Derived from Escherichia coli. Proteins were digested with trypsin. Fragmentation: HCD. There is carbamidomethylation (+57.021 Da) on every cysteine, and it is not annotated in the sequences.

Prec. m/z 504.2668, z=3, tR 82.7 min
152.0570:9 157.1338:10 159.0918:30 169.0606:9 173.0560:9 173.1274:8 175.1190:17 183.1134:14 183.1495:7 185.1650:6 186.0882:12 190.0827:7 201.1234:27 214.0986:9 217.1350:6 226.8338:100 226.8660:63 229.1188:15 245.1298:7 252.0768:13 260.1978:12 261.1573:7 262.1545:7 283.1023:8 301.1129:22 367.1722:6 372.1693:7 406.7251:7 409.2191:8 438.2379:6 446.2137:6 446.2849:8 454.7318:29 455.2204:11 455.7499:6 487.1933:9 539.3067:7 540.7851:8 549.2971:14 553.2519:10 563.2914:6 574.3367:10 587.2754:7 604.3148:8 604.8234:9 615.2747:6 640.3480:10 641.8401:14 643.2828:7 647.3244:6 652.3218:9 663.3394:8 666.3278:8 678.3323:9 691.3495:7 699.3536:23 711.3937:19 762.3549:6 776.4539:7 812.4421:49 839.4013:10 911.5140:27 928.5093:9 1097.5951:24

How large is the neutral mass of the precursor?
Subtract 1.00728 from the m/z and multiply the result by 3: 1509.779 Da.

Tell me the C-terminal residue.
That is lysine (K).

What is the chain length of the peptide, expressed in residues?
Length: 12 residues.

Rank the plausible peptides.
1. IDGQWVTHQWLK | near certain

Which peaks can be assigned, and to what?
y6+ = 812.44; imm(W) = 159.09; a2+ = 201.12; y7+ = 911.51; y8+ = 1097.60; b6+ = 699.35; DGQ internal = 301.11; y5+ = 711.39; b2+ = 229.12; y8++ = 549.30; y10++ = 641.84; y2+ = 260.20; y4+ = 574.34; THQW internal = 553.25; y9-NH3++ = 604.82; DGQW internal = 487.19; y8-NH3++ = 540.79; y9+++ = 409.22; GQW internal = 372.17; y6++ = 406.73; THQ internal = 367.17